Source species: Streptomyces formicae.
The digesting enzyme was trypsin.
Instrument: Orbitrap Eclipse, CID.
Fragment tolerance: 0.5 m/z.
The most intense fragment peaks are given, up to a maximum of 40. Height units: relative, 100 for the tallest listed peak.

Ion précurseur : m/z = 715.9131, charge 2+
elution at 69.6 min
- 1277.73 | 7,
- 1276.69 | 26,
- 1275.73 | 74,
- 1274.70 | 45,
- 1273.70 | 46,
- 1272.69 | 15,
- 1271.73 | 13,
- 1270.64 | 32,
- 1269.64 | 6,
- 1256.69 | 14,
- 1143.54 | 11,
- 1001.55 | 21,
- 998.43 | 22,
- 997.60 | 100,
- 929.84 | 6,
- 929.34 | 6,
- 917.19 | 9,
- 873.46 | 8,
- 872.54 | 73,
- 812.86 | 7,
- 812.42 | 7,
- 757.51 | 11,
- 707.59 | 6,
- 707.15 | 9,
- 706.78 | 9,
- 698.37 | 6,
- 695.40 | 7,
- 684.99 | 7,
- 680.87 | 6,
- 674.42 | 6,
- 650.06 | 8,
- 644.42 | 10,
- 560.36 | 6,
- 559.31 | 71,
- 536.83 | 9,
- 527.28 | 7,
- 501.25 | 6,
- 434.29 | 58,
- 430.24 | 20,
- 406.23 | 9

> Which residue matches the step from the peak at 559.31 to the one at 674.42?
A residue mass of 115.03, that of aspartate (D), matches the observed gap of 115.11.

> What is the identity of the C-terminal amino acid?
R, that is, arginine.

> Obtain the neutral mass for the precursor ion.
In daltons, 1429.812, from (m/z − 1.00728) × 2.

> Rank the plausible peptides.
[TMTpro]-EPLIDEAALR - 0.99

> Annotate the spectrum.
406.23 is a1 | 430.24 is y4 | 434.29 is b1 | 559.31 is y5 | 560.36 is y5 iso1 | 644.42 is b3 | 674.42 is y6 | 706.78 is precursor-H2O^2 | 757.51 is b4 | 872.54 is b5 | 873.46 is b5 iso1 | 997.60 is y9 | 998.43 is y9 iso1 | 1001.55 is b6 | 1143.54 is b8 | 1256.69 is b9

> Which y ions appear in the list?
y4, y5, y6 and y9.

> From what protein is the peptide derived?
Fumarate/succinate/L-aspartate dehydrogenase (KY5_1540c, A0A291Q4V1), residues 412 to 421.